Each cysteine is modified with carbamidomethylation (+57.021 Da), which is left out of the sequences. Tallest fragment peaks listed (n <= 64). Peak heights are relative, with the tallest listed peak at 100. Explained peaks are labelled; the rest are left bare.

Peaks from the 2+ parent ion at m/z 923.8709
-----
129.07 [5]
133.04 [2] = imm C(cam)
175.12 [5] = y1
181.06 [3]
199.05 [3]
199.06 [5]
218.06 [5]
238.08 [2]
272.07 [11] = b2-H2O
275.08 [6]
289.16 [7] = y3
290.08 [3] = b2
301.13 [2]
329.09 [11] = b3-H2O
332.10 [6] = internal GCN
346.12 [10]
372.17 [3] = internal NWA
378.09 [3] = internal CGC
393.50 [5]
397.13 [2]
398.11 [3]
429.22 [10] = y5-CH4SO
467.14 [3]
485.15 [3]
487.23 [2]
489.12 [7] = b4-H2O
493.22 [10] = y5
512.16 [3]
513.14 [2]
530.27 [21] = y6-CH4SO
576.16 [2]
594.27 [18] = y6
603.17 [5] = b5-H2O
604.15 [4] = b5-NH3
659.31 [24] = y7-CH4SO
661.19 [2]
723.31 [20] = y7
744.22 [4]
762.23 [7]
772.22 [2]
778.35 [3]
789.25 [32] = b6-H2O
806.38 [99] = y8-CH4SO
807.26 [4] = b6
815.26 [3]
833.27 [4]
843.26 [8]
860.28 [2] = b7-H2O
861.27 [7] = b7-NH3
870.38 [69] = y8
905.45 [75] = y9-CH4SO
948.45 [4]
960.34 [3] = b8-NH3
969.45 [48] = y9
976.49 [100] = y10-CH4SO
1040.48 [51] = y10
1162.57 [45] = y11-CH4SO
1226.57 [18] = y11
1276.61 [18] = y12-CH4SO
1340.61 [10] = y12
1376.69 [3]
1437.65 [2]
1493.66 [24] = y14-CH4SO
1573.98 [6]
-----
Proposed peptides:
#1 ECGCNWAVFETGM[+15.9949]GGR, near certain
Chemical formula: C75H111N23O26S3
Calculated monoisotopic mass: 1845.7233 Da
Precursor mass error: +2.1 ppm
Explained intensity: 87%
Residues whose order the peaks leave open: E1-C2, G3-C4, G12-M13

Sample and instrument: Experimental condition: organism: Treponema phagedenis; material: cell pellet. The proteins had been digested by trypsin. Measurements were performed with Q Exactive as the instrument.